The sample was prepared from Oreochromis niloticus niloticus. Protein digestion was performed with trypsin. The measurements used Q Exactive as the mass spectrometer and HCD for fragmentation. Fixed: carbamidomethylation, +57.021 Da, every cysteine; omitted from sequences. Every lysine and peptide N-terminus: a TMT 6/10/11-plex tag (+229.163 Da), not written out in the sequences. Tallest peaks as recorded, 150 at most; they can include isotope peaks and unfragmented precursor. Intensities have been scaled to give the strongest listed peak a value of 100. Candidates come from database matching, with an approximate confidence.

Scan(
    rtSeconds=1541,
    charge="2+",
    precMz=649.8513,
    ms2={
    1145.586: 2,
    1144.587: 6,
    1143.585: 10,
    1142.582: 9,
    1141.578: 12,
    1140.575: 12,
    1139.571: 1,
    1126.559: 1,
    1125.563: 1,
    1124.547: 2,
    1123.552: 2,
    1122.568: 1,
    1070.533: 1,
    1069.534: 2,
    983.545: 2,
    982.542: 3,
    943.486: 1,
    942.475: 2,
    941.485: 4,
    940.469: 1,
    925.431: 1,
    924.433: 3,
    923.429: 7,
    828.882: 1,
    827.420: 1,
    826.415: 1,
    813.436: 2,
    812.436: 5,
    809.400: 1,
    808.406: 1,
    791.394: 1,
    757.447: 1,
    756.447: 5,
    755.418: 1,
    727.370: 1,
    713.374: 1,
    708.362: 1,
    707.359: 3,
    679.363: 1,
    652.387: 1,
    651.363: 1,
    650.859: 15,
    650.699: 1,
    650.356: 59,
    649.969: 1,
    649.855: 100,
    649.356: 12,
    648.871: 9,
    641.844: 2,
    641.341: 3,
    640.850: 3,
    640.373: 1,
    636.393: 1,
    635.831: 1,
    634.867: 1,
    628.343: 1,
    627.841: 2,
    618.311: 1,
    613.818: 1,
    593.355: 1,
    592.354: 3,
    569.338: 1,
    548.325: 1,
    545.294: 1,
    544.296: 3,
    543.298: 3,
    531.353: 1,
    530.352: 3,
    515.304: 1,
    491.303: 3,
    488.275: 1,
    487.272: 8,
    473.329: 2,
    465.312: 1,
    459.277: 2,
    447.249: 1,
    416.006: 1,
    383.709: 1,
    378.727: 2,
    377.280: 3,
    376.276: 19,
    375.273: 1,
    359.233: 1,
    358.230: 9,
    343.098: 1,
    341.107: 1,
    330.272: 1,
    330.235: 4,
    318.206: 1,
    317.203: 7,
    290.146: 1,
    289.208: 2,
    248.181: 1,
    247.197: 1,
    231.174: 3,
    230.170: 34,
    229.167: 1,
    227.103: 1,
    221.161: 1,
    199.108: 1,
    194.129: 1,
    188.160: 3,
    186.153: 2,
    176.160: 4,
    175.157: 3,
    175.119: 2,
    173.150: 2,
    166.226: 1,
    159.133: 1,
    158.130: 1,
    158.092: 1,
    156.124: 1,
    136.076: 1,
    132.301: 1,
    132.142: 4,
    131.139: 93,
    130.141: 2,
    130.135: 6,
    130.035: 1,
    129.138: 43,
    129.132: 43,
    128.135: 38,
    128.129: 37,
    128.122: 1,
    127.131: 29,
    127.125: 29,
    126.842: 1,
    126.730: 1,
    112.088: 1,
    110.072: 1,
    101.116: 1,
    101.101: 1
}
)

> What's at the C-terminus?
Lysine, written K.

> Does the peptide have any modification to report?
No, none to report.

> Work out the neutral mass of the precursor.
M = (m/z − 1.00728) × 2 = 1297.688 Da.

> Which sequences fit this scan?
QEGYTDK (prob. 90%)

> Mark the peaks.
649.855 [p++]; 131.139 [tag reporter]; 650.356 [p++ 13C]; 129.132 [tag reporter]; 129.138 [tag reporter]; 128.135 [tag reporter]; 128.129 [tag reporter]; 230.170 [whole tag]; 127.131 [tag reporter]; 127.125 [tag reporter]; 376.276 [y1+]; 650.859 [p++ 13C2]; 358.230 [b1+]; 487.272 [b2+]; 923.429 [b6+]; 130.135 [tag reporter]; 812.436 [y5+]; 941.485 [y6+]; 330.235 [a1+]; 132.142 [tag reporter 13C]; 924.433 [b6+ 13C]; 641.341 [p-NH3++]; 592.354 [y3+]; 640.850 [p-H2O++]; 231.174 [whole tag 13C]; 491.303 [y2+]; 377.280 [y1+ 13C]; 707.359 [b4+]; 130.141 [tag reporter]; 813.436 [y5+ 13C]; 641.844 [p-NH3++ 13C]; 459.277 [a2+]; 808.406 [b5+]; 488.275 [b2+ 13C]; 679.363 [a4+]; 359.233 [b1+ 13C]; 708.362 [b4+ 13C]; 651.363 [p++ 13C3]; 755.418 [y4+]; 925.431 [b6+ 13C2]; 128.122 [tag reporter]; 593.355 [y3+ 13C]; 136.076 [Imm-Y]

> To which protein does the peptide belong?
Crystallin, zeta (quinone reductase) (CRYZ, I3KIK2), residues 205 to 211.

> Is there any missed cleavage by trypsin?
Zero.